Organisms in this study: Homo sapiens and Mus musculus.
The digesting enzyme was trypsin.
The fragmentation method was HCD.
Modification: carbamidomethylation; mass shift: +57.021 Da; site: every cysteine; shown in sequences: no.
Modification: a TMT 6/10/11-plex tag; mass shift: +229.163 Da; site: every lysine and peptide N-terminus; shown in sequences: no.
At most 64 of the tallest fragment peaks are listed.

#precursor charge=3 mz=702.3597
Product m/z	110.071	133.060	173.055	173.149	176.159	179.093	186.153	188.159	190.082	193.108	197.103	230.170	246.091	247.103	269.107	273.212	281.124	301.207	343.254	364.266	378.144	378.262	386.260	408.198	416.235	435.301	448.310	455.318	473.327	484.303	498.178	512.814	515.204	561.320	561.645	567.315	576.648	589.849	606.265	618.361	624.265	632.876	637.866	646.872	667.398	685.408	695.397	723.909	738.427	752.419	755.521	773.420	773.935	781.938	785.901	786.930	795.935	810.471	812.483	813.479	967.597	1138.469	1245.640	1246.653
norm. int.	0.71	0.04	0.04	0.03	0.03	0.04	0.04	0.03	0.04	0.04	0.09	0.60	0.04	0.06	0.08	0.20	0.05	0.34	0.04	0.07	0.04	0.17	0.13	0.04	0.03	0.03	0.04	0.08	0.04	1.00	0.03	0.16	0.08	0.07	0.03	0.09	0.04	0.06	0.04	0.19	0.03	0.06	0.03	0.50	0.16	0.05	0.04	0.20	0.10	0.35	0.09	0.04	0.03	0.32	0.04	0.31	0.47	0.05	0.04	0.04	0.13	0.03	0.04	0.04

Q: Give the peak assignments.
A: 133.060 -> y1, 190.082 -> y2, 247.103 -> y3, 378.144 -> y4, 515.204 -> y5, 1138.469 -> y14, 301.207 -> b1, 755.521 -> b3, 378.262 -> b3 2+, 967.597 -> b5, 484.303 -> b5 2+, 512.814 -> b6 2+, 589.849 -> b8 2+, 618.361 -> b9 2+, 646.872 -> b10 2+, 695.397 -> b11 2+, 723.909 -> b12 2+, 752.419 -> b13 2+, 795.935 -> b14 2+, 173.055 -> y2-NH3, 498.178 -> y5-NH3, 637.866 -> b10-H2O 2+, 786.930 -> b14-H2O 2+, 273.212 -> a1, 246.091 -> int(MGG), 269.107 -> int(HM), 455.318 -> int(PK), 667.398 -> int(PKPD), 110.071 -> immonium H, 230.170 -> intact tag

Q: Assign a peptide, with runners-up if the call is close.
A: APKPDGPGGGPGGSHMGGN (near certain, 99%)

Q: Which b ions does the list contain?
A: b1, b3, b5, b6, b8, b9, b10, b11, b12, b13 and b14.

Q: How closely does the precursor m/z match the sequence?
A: Theoretical m/z = 702.3581, thus error = +2.2 ppm.

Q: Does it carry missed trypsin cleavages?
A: No.

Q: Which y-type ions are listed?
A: y1, y2, y3, y4, y5 and y14.